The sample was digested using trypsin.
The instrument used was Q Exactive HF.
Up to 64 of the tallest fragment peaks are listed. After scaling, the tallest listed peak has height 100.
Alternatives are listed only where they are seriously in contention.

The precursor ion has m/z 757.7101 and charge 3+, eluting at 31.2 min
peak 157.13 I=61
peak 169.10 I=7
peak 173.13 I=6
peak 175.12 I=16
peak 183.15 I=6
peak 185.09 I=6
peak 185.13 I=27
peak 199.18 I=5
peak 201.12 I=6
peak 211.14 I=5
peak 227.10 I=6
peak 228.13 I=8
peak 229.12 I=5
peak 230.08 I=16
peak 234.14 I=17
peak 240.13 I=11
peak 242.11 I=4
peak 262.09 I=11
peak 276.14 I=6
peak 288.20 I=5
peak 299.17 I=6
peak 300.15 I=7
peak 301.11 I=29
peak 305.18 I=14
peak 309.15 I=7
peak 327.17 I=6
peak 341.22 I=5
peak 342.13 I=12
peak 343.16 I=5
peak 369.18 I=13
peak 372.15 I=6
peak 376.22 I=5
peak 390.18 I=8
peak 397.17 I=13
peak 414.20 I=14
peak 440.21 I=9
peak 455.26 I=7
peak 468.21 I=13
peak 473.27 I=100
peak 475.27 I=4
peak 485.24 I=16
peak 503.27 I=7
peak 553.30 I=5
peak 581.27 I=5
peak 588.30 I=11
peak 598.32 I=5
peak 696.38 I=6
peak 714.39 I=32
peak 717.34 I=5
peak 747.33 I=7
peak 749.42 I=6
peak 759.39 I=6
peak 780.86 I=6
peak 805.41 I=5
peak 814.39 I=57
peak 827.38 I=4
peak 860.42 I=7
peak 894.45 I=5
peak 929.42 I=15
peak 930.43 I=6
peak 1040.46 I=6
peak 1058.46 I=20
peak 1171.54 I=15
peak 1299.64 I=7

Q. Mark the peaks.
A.
a2	157.13
internal PA	169.10
b2	185.13
internal LD-CO	201.12
internal PE	227.10
y5-H2O++	228.13
internal LD	229.12
internal DN	230.08
y2	234.14
internal PAA	240.13
internal NM[Oxidation]	262.09
internal M[Oxidation]K	276.14
internal NAL	299.17
b3	300.15
internal DNA	301.11
y3	305.18
internal PAAS	327.17
internal LIN	341.22
internal EDP	342.13
internal LDN	343.16
y4	376.22
internal NM[Oxidation]K	390.18
b4-NH3	397.17
b4	414.20
y5-H2O	455.26
b5-NH3	468.21
y5	473.27
b5	485.24
internal INM[Oxidation]K	503.27
y6	588.30
b6	598.32
y7	717.34
y14++	780.86
y8	814.39
y9	929.42
y10-H2O	1040.46
y10	1058.46
y11	1171.54
y12	1299.64

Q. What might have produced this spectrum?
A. ALDNALINM[Oxidation]KIEDPEDPAASK
Conf.: 99%

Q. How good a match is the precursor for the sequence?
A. Error in ppm: -0.7 (calculated m/z 757.7106).

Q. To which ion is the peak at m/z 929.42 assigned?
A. m/z 929.42 corresponds to y9, i.e. the last 9 residues (DPEDPAASK), charge 1+.

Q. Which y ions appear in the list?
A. y2, y3, y4, y5, y6, y7, y8, y9, y10, y11, y12 and y14.

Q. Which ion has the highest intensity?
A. The peak at m/z 473.27 is assigned to y5, which represents the last 5 residues (PAASK), charge 1+.